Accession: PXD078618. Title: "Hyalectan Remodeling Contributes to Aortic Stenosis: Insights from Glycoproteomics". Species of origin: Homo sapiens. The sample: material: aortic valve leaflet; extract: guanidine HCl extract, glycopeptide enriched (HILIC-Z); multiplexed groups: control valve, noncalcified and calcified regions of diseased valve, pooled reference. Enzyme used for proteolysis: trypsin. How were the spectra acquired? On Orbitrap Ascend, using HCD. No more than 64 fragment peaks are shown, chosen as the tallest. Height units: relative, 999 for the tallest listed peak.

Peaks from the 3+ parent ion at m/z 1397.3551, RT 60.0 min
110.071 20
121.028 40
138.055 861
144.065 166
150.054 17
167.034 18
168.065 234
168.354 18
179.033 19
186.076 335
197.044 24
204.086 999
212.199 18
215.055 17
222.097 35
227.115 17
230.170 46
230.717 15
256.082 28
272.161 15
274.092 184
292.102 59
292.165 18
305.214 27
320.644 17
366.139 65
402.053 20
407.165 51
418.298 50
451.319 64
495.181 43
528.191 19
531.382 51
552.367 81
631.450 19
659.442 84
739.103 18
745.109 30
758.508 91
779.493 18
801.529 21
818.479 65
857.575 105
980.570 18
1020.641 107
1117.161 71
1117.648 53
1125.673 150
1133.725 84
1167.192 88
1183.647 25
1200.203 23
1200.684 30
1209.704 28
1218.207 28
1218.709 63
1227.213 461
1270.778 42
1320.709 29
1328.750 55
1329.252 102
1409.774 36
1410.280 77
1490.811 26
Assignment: (tmtpro)-LLQVVYLHSNNITK(tmtpro) carrying about 1940 Da of N-glycan of unsettled composition, 0.90
Peak assignments: 451.32: y1 | 552.37: y2 | 779.49: y4 | 980.57: y6 | 418.30: b1 | 531.38: b2 | 659.44: b3 | 758.51: b4 | 857.58: b5 | 1020.64: b6 | 1133.73: b7 | 1270.78: b8 | 631.45: a3 | 138.06: ox HexNAc fragment | 144.07: ox HexNAc fragment | 168.07: ox HexNAc-2H2O | 186.08: ox HexNAc-H2O | 204.09: ox HexNAc | 366.14: ox HexHexNAc | 528.19: ox Hex2HexNAc | 818.48: Y1³⁺ | 1125.67: Y0²⁺ | 1227.21: Y1²⁺ | 1328.75: Y2²⁺ | 1409.77: Y3²⁺ | 1490.81: Y4²⁺ | 110.07: imm. H | 305.21: whole tag | 1329.25: Y2²⁺ M+1 | 1410.28: Y3²⁺ M+1